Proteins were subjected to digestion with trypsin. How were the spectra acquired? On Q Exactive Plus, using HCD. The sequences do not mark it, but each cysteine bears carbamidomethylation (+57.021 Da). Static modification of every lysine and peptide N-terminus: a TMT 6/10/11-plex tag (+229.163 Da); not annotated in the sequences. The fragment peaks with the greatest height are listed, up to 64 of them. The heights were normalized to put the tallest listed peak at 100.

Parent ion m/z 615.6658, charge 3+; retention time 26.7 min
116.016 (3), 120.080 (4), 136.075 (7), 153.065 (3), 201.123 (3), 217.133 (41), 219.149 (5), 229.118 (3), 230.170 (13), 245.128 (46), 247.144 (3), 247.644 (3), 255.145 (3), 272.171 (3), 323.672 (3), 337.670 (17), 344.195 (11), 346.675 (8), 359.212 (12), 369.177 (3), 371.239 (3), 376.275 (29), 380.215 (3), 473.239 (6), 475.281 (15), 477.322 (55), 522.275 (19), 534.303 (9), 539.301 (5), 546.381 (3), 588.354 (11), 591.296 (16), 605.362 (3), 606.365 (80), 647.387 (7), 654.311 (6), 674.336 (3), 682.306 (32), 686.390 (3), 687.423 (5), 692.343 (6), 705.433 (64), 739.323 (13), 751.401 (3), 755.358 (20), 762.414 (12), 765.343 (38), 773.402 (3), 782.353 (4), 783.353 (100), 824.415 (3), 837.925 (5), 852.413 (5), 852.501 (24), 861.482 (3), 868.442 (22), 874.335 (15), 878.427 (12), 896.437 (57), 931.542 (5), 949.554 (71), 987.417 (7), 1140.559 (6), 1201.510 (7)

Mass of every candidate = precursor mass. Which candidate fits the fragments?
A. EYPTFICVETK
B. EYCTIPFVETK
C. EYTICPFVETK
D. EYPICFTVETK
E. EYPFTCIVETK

Option B, EYCTIPFVETK.

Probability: 0.99
Annotated peaks: 120.080 is immonium F, 136.075 is immonium Y, 201.123 is int VE-CO, 217.133 is int PF-CO, 219.149 is int FV-CO, 229.118 is int VE, 230.170 is intact tag, 245.128 is int PF, 247.144 is int FV, 344.195 is int PFV, 359.212 is b1, 376.275 is y1, 473.239 is int PFVE, 475.281 is y6++, 477.322 is y2, 522.275 is b2, 588.354 is y3-H2O, 606.365 is y3, 654.311 is a3, 682.306 is b3, 687.423 is y4-H2O, 705.433 is y4, 755.358 is a4, 765.343 is b4-H2O, 783.353 is b4, 852.501 is y5, 868.442 is a5, 878.427 is b5-H2O, 896.437 is b5, 931.542 is y6-H2O, 949.554 is y6, 1140.559 is b7